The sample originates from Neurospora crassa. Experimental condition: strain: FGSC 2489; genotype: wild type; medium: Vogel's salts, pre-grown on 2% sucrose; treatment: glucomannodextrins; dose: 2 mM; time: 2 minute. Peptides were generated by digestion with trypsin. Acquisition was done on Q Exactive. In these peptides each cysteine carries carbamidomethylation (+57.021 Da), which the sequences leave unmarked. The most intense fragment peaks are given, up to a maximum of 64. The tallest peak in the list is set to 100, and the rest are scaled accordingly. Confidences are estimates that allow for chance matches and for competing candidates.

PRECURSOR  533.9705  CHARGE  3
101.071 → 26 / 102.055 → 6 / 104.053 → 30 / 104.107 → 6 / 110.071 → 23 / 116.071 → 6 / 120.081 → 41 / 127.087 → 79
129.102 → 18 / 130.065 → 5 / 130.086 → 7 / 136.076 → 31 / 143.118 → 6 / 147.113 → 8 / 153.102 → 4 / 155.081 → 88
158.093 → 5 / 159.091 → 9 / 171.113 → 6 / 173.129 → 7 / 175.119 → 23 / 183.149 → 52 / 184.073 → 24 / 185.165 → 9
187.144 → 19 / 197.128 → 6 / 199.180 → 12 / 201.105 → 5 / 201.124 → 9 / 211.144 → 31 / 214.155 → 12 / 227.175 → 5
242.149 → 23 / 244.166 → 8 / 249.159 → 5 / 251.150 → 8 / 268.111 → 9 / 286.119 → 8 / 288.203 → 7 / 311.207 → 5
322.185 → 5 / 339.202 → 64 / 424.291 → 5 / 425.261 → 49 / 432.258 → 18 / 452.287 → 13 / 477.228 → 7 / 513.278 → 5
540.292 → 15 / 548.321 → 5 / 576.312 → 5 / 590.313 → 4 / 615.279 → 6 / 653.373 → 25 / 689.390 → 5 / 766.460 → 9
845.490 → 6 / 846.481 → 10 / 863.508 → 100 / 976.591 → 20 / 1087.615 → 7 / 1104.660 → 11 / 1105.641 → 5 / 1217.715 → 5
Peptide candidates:
* GPMPLQLPILDHLR, 99%
Mods: none; Precursor mass error: -4.4 ppm; Intensity explained: 72%; Cleavages seen: 11 of 13; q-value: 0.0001; Residues whose order the peaks leave open: G1-P2, P4-L5
Explained peaks:
101.071	Q immonium
104.053	M immonium
110.071	H immonium
127.087	a2
155.081	b2
158.093	y1-17
175.119	y1
183.149	int(PL-28)
199.180	int(IL-28)
211.144	int(PL)
214.155	int(LQ-28)
227.175	int(IL)
242.149	int(LQ)
251.150	int(HL)
268.111	b3-18
286.119	b3
288.203	y2
339.202	int(PLQ)
425.261	y3
432.258	y7^2+
452.287	int(PLQL)
540.292	y4
576.312	int(PILDH)
653.373	y5
766.460	y6
845.490	y7-18
846.481	y7-17
863.508	y7
976.591	y8
1087.615	y9-17
1104.660	y9